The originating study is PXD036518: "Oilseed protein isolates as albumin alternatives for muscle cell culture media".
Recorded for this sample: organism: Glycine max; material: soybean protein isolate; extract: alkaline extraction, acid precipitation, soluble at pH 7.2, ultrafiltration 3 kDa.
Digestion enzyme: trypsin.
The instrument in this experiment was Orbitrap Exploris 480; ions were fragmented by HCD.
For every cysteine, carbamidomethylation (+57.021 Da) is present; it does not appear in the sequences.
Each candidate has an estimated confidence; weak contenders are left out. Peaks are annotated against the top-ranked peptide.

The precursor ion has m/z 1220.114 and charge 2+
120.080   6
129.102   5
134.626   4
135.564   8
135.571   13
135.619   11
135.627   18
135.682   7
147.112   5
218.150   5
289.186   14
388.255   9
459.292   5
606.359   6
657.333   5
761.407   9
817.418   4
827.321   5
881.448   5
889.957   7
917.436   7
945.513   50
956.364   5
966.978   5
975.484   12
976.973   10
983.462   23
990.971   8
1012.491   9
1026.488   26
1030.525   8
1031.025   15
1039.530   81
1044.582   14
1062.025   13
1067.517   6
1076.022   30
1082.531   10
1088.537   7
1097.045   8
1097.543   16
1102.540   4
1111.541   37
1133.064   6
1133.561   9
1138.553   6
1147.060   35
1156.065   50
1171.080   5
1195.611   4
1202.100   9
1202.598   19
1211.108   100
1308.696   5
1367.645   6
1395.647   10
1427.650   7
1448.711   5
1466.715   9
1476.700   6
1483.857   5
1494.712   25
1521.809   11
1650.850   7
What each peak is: -
Candidate: not identified
Neutral mass: 2438.213 Da